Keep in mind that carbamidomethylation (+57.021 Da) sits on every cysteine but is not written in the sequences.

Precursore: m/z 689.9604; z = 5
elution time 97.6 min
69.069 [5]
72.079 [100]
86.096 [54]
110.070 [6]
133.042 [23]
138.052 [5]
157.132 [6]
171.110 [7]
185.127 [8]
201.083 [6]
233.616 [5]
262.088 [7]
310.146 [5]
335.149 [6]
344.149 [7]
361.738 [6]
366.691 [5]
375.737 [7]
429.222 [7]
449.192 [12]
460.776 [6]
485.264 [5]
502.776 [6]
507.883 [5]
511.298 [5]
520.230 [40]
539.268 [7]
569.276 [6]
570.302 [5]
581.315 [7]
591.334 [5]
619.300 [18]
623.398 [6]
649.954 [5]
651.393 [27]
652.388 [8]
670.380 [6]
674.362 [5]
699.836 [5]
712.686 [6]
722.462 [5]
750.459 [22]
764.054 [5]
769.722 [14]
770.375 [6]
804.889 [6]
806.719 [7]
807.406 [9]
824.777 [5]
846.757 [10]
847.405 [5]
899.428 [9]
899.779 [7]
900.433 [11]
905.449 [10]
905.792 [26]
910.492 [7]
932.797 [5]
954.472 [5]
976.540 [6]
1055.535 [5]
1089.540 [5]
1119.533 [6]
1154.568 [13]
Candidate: ALRPGGVVCTQAESIWLHMHIIEDIVANCR
Conf.: 0.90
Next best: none found
Chemical formula: C149H241N45O43S3
Precursor mass error: +12.7 ppm
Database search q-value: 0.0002
Labelled peaks:
72.079	imm(V)
86.096	imm(L/I)
520.230	y4
651.393	b7
133.042	imm(C(cam))
750.459	b8
619.300	y5
769.722	y19^3
449.192	y3
905.449	b24^3
899.428	y22^3
185.127	b2
375.737	b8^2
910.492	b9
110.070	imm(H)
623.398	a7
157.132	a2
335.149	y2
570.302	b11^2
366.691	y6^2
722.462	a8
1089.540	y9
847.405	y7

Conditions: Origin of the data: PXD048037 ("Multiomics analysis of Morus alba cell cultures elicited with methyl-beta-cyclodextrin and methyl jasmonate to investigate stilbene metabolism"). Source organism: Morus alba. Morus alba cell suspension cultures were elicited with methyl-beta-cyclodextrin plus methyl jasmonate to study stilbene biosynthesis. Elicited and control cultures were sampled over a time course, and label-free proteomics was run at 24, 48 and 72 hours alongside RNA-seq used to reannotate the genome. Recorded for this sample: material: suspension culture cells; extract: total protein, phenol extraction, tryptic digest; treatment: control (unelicited); time: 24 h. The peptides come from proteins digested with trypsin. Spectra were recorded on 6550 iFunnel Q-TOF LC/MS using CID fragmentation.